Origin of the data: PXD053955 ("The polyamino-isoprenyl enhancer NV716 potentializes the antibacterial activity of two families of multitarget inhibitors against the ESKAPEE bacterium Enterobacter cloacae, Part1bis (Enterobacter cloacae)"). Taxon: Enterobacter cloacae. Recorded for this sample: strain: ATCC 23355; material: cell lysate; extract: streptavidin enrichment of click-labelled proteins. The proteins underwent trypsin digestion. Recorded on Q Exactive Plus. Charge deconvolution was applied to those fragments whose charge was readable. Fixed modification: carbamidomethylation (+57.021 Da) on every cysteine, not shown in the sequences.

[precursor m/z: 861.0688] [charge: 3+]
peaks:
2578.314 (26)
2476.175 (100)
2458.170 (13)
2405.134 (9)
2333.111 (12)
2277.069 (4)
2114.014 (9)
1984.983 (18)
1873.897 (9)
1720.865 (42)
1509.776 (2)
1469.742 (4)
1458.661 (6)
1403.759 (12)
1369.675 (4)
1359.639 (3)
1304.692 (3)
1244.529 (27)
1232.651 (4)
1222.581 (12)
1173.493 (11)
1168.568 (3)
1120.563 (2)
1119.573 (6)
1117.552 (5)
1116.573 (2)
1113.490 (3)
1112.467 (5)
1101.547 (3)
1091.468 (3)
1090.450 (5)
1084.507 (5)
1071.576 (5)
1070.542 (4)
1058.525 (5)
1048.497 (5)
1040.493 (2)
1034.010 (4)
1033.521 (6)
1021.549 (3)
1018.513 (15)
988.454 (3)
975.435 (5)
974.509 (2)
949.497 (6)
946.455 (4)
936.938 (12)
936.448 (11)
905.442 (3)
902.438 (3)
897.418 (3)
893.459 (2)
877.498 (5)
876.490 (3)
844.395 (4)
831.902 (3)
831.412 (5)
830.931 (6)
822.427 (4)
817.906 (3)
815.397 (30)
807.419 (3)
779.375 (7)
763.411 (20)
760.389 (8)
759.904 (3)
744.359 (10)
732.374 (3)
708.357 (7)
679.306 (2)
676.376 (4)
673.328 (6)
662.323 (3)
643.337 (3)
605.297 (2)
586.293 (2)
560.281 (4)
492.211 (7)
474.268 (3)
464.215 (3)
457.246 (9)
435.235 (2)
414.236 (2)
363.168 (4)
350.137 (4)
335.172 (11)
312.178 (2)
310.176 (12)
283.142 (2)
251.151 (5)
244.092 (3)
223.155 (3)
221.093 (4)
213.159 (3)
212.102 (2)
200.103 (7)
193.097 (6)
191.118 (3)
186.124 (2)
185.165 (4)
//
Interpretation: unassigned